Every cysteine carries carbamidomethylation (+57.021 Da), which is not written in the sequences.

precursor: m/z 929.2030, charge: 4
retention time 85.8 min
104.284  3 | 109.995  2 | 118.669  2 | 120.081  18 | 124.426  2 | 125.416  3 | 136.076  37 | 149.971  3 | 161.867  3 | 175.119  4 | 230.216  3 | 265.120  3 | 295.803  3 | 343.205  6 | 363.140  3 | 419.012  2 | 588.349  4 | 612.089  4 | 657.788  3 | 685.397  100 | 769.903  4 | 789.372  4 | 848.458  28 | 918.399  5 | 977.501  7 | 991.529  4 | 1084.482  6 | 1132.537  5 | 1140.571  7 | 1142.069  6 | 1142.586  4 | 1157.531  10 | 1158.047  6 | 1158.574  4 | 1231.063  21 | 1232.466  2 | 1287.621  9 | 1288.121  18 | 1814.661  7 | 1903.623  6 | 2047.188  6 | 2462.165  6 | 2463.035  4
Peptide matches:
  NEHPDYTNLFTVGEN(+0.98)GARPTVFIYEYPSLNVR, 85%
Elemental formula: C168H245N43O53 | Monoisotopic mass: 3712.7798 Da | Bonds covered: 11 of 31 | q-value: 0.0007 | From protein: AT05261p (CG31652, Q58CJ1) | Protein positions: 88-119 | Protein's organism: Drosophila melanogaster | Precursor neutral mass: 3712.783 Da
Peak annotations: imm F 120.081; imm Y 136.076; y1 175.119; internal-YT 265.120; y6++ 343.205; b3-H2O 363.140; y5 588.349; b11-H2O++ 657.788; y6 685.397; y7 848.458; y8 977.501; y17++ 991.529; b9 1084.482; y9 1140.571; y20++ 1142.069; b21++ 1157.531; b22++ 1231.063; b23++ 1287.621; b23++ M+1 1288.121

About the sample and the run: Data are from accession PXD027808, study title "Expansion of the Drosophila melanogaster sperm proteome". Origin (species): Drosophila melanogaster. Conditions of this sample: strain: w1118; material: sperm from seminal vesicles; time: 7 days old; medium: cornmeal medium. The proteins were cleaved with trypsin. Instrument of acquisition: Q Exactive.